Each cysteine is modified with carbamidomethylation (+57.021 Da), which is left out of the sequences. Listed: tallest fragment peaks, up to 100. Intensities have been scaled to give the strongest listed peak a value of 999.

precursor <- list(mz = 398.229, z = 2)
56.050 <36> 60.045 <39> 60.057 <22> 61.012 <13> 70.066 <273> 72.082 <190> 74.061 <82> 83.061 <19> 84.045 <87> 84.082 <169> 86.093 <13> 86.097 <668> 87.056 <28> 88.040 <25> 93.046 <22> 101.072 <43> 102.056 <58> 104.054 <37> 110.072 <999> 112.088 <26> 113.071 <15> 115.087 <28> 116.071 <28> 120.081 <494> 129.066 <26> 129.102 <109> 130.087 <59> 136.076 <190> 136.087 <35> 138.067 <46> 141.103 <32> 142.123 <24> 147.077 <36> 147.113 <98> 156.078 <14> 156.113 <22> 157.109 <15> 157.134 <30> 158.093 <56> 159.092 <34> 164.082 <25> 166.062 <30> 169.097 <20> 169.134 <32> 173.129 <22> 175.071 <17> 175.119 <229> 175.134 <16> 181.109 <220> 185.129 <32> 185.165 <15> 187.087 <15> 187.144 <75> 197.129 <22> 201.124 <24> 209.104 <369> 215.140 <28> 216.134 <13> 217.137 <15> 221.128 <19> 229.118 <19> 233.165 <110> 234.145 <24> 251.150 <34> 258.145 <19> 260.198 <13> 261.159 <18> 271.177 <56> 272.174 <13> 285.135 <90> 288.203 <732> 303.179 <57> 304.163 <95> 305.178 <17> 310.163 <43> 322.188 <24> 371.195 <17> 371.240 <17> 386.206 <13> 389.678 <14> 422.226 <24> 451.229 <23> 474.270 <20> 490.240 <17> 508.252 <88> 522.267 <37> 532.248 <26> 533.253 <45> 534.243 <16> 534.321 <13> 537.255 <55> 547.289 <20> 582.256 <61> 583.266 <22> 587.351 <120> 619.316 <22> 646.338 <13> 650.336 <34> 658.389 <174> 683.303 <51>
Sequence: HALADIR [0.50] or HALADLR [0.50]
I/L variants: identical fragment masses.
Precursor neutral mass: 794.443 Da
Ions assigned for the first candidate:
- y1, 175.119
- y2, 288.203
- y4, 474.270
- y5, 587.351
- y6, 658.389
- b2, 209.104
- b3, 322.188
- b5, 508.252
- y1-H2O, 157.109
- y1-NH3, 158.093
- y2-NH3, 271.177
- y3-NH3, 386.206
- b5-H2O, 490.240
- a2, 181.109
- internal-AL-CO, 157.134
- internal-AL, 185.129
- internal-DI-CO, 201.124
- internal-DI, 229.118
- internal-ALAD, 371.195
- imm(L/I), 86.097
- imm(D), 88.040
- imm(H), 110.072
- imm(R-NH3), 112.088

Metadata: Cleavage enzyme: trypsin. Fragmented using HCD.